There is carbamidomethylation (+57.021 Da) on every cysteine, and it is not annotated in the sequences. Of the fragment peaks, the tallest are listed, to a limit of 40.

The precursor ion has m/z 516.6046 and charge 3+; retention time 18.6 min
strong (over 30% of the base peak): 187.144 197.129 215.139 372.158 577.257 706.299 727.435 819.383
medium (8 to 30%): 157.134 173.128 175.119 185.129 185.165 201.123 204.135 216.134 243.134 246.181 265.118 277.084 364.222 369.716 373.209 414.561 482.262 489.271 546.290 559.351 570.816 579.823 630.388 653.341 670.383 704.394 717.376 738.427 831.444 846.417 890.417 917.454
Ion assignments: 246.181 = y2 | 559.351 = y5 | 630.388 = y6 | 727.435 = y7 | 364.222 = y7++ | 579.823 = y11++ | 653.341 = y12++ | 243.134 = b2 | 570.816 = y11-H2O++ | 372.158 = b3-H2O | 215.139 = a2 | 482.262 = internal-PAAEL
Candidate sequences:
#1 EIM(ox)ESSKPAAELVK, strong, 90%
Mods: oxidation on M3
Elemental formula: C66H114N16O24S
Calculated monoisotopic mass: 1546.7913 Da
Precursor error: +0.5 ppm
Intensity explained: 32%
Cleavages seen: 6 of 13
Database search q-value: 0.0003
Neutral mass: 1546.792 Da
Looks chimeric with: LAEDIDGAVK (2+), giving 185.129 = b2 | 489.271 = y5 | 717.376 = y7 | 846.417 = y8 | 917.454 = y9

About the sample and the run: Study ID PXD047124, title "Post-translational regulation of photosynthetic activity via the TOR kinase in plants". The sample under study is from Nicotiana benthamiana. The sample: material: leaf; treatment: biotin labelling; time: 30 min; extract: streptavidin enrichment of biotinylated proteins. Proteolysis: trypsin. The measurements used Q Exactive as the mass spectrometer and HCD for fragmentation.